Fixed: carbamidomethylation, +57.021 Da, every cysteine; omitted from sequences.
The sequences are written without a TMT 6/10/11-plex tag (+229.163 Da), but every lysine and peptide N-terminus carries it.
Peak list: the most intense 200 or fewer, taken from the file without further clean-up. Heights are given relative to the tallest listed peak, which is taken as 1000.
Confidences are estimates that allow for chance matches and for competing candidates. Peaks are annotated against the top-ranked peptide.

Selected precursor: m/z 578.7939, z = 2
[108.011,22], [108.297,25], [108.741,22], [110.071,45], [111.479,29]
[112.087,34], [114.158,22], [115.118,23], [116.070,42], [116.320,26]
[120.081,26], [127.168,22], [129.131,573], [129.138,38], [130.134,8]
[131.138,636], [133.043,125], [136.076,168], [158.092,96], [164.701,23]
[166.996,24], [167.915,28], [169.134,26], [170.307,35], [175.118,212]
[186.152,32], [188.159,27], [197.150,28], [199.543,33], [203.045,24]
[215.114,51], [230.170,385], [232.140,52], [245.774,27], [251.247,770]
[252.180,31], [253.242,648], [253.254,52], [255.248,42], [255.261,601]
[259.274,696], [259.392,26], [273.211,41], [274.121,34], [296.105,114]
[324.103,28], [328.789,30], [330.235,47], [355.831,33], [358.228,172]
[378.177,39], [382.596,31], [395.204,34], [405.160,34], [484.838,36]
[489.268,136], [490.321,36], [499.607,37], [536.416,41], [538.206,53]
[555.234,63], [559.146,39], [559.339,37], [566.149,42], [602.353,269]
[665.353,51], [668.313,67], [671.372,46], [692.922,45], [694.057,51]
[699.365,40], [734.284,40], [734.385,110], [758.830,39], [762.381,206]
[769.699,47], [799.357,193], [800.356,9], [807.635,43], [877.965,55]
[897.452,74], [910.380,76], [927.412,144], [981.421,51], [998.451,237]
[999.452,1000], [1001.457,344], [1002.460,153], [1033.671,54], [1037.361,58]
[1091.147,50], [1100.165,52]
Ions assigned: y1 +R = 175.118 | y2 +G = 232.140 | y3 +Y = 395.204 | y4 +C = 555.234 | y5 +L = 668.313 | y6 +M = 799.357 | b1 +Q = 358.228 | b2 +M = 489.268 | b3 +L = 602.353 | b4 +C = 762.381 | y1-NH3 = 158.092 | y2-NH3 = 215.114 | y3-NH3 = 378.177 | y4-NH3 = 538.206 | a1 = 330.235 | a4 = 734.385 | int MLC = 405.160 | immonium R-NH3 = 112.087 | immonium C(cam) = 133.043 | immonium Y = 136.076 | intact tag = 230.170 | reporter = 129.131 | reporter = 129.138 | reporter = 130.134 | reporter = 131.138 | y6 M+1 = 800.356
Best match: QMLCYGR, probability 99%
Elemental formula: C46[13C]4H82N13[15N]O13S2 | Theoretical neutral mass: 1155.5732 Da | Precursor mass error: +0.1 ppm | Explained intensity: 36% | Bond coverage: 6 of 6 | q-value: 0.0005

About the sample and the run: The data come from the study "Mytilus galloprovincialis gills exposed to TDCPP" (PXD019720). In terms of species, the sample is from Mytilus galloprovincialis. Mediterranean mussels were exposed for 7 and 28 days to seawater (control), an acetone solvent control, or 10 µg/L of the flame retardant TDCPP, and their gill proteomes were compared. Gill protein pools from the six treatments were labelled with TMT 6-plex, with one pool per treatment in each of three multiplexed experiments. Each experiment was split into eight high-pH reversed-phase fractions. Sample details: run type: fraction series; material: gills; mixed conditions: control, solvent control (acetone) and TDCPP 10 µg/L at 7 and 28 days; extract: high pH reversed-phase peptide fraction; fraction: fraction 5. The enzyme used for digestion was trypsin. Run on LTQ Orbitrap Elite.